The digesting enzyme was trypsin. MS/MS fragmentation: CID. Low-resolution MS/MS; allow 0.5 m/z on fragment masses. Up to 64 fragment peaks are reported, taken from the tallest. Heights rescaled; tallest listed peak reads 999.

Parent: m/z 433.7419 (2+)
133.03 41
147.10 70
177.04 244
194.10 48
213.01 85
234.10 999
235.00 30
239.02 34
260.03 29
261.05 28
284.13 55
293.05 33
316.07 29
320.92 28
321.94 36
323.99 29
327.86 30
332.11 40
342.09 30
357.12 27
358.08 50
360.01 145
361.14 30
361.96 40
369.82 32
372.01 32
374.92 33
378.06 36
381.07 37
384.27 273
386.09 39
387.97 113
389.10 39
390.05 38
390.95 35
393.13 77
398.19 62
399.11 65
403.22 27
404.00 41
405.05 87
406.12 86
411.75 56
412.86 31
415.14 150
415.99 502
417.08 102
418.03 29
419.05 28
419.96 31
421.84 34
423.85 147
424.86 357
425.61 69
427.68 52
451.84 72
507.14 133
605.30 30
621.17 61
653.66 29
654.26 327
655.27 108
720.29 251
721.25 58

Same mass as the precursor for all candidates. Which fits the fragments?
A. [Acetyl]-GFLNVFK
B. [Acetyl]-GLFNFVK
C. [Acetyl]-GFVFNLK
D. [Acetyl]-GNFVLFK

Answer: B
b and y ions with a match: 6 for A, 10 for B, 5 for C and 5 for D.

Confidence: 99%
Fragment matches: 424.86: p-H2O++, 654.26: y5, 384.27: y6++, 720.29: b6, 360.01: b3, 507.14: y4, 655.27: y5 isotope, 213.01: b2, 393.13: y3, 147.10: y1, 621.17: b5, 721.25: b6 isotope, 332.11: a3, 342.09: b3-H2O, 361.14: b3 isotope